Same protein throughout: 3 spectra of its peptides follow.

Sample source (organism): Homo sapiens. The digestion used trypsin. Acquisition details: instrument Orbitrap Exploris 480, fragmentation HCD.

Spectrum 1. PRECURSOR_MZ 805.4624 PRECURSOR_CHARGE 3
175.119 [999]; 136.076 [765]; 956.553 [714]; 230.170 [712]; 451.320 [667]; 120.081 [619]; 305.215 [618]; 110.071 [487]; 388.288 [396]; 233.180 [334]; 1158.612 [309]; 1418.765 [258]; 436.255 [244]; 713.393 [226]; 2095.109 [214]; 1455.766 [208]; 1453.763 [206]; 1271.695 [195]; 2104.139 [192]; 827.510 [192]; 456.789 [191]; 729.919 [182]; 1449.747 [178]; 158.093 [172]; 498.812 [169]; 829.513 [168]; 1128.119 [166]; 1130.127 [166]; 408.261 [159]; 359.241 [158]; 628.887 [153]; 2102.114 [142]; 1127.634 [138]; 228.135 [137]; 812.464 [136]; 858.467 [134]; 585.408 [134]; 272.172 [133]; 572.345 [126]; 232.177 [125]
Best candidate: [TMTpro]-MK[TMTpro]QFLSDEQNILALR, 0.99
Annotation: 175.119 = y1+, 359.241 = y3+, 585.408 = y5+, 827.510 = y7+, 956.553 = y8+, 1158.612 = y10+, 1271.695 = y11+, 1418.765 = y12+, 436.255 = b1+, 498.812 = b3++, 572.345 = b4++, 628.887 = b5++, 729.919 = b7++, 858.467 = b9++, 158.093 = y1-NH3+, 408.261 = a1+, 228.135 = int. NI, 120.081 = immonium F, 305.215 = tag ion

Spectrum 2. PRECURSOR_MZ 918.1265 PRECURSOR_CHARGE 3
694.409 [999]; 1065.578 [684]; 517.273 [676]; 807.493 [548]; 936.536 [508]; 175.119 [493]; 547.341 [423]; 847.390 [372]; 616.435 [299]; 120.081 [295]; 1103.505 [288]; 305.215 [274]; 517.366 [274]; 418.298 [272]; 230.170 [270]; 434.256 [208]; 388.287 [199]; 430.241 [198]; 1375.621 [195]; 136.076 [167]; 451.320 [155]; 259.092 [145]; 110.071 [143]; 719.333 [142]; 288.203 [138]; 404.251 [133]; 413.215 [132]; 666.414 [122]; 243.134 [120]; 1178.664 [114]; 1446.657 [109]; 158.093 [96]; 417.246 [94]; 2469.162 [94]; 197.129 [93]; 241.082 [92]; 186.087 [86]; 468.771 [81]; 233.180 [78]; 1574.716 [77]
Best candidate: [TMTpro]-ELFIEEIQAGSQGQAGASDSPSAR, 0.99
Annotation: 175.119 = y1+, 430.241 = y4+, 517.273 = y5+, 719.333 = y7+, 847.390 = y9+, 1103.505 = y12+, 1375.621 = y15+, 1446.657 = y16+, 1574.716 = y17+, 434.256 = b1+, 547.341 = b2+, 694.409 = b3+, 807.493 = b4+, 936.536 = b5+, 1065.578 = b6+, 1178.664 = b7+, 158.093 = y1-NH3+, 413.215 = y4-NH3+, 666.414 = a3+, 186.087 = int. QG, 241.082 = int. EE-H2O, 243.134 = int. IE, 259.092 = int. EE, 120.081 = immonium F, 305.215 = tag ion

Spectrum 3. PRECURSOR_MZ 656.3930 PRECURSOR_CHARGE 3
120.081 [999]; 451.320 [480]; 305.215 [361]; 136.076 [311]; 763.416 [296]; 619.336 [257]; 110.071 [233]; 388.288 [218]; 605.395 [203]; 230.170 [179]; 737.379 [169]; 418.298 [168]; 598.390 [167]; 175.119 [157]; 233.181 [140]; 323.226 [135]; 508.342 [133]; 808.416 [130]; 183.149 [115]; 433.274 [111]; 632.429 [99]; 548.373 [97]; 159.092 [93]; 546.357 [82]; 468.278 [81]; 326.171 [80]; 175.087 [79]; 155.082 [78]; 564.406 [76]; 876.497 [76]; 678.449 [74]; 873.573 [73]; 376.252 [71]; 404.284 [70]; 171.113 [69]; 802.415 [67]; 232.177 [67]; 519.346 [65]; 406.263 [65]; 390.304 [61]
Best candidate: [TMTpro]-TIEDLATQLNLK[TMTpro], 0.99
Annotation: 451.320 = y1+, 564.406 = y2+, 678.449 = y3+, 406.263 = b1+, 519.346 = b2+, 763.416 = b4+, 876.497 = b5+, 305.215 = tag ion

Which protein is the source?
Homeobox protein cut-like 1 (CUX1, P39880).